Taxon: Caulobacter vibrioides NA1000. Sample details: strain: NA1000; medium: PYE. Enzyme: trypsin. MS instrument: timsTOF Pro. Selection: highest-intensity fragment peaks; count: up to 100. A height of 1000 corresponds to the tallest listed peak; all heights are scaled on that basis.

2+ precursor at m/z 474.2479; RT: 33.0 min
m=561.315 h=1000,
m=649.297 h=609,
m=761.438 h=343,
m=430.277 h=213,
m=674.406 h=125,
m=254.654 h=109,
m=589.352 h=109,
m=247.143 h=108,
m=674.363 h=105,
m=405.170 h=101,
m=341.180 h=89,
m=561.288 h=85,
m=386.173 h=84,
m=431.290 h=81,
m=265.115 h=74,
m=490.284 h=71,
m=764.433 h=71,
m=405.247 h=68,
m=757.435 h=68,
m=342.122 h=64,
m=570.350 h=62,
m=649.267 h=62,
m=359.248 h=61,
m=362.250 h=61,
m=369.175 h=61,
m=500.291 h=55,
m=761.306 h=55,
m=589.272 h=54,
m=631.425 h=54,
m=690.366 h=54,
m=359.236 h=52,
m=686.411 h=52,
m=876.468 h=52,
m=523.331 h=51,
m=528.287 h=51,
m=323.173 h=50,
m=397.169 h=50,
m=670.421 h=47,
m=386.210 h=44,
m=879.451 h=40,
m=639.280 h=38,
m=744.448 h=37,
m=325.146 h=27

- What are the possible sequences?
  1. ADSLMALAR (prob. 90%)

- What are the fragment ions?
  * 359.24 = y3
* 369.18 = b4-H2O
* 430.28 = y4
* 561.32 = y5
* 589.27 = b6
* 674.41 = y6
* 761.44 = y7
* 876.47 = y8

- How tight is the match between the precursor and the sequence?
  The mass error is -9.9 ppm, as the calculated m/z is 474.2526.

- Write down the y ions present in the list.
  y3, y4, y5, y6, y7 and y8.

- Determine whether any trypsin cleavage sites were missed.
  No missed sites.